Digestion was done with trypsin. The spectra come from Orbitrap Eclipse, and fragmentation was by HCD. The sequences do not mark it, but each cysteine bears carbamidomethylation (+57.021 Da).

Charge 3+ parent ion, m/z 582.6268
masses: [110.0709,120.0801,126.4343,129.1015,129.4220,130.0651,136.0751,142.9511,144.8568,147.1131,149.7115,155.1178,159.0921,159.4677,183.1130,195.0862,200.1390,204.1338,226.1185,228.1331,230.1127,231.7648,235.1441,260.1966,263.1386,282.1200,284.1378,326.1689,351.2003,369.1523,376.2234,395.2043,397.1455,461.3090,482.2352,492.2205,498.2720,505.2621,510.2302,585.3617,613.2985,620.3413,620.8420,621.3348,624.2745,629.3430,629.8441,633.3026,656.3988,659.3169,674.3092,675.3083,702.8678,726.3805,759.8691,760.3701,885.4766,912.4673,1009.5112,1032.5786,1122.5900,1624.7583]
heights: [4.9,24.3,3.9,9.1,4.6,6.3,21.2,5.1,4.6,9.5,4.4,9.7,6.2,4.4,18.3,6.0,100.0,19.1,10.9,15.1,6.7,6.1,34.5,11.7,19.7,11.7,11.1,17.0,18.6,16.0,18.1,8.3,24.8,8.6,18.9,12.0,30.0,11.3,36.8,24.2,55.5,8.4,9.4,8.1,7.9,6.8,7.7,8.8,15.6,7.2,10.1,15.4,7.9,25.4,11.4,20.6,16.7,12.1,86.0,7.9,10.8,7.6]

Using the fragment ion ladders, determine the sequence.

A precursor at m/z 582.6268 with charge 3+ means a neutral mass of 1744.859 Da.

Reading from the C-terminal end, the y series starts at water plus a proton (19.018):
y1 147.1131: +128.0953 = K
y2 204.1338: +57.0207 = G
y3 351.2003: +147.0665 = F
y4 498.2720: +147.0717 = F
y5 613.2985: +115.0265 = tentatively D
y6 726.3805: +113.0820 = L/I
y7 912.4673: +186.0868 = W
y8 1009.5112: +97.0439 = P
y9 1122.5900: +113.0788 = L/I
Between the last y ion and the whole peptide (MH+): 623.28 = an open gap

With a proton (1.007) as the starting point, the b ladder from the N-terminus reads:
b2 228.1331: +227.1258 = a mass that would fit A + R, or L/I + N, or Q + V
b 624.2745: +396.1414 = an open gap

Reading, N- to C-terminus: [227.1258 Da][396.1414 Da]LPWL[115.0265 Da]FFGK (unresolved stretches are given as masses). Read L as L or I.

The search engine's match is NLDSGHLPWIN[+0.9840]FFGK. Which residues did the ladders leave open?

227.1258 = NL (calculated 227.127)
396.1414 = DSGH (calculated 396.139)
115.0265 = N[+0.9840] (calculated 115.027)
Total: 1744.857 Da calculated, 1744.859 Da from the precursor.

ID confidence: 0.99
Fragment annotation:
110.0709,Imm-H
120.0801,Imm-F
129.1015,y1-H2O
147.1131,y1
159.0921,Imm-W
195.0862,internal GH
200.1390,a2
204.1338,y2
228.1331,b2
282.1200,internal SGH
284.1378,internal PW
351.2003,y3
395.2043,internal SGHL
397.1455,internal DSGH
498.2720,y4
505.2621,y8++
613.2985,y5
624.2745,b6
659.3169,internal PWIN[+0.9840]F
726.3805,y6
759.8691,y13++
760.3701,y13++ 13C
912.4673,y7
1009.5112,y8
1122.5900,y9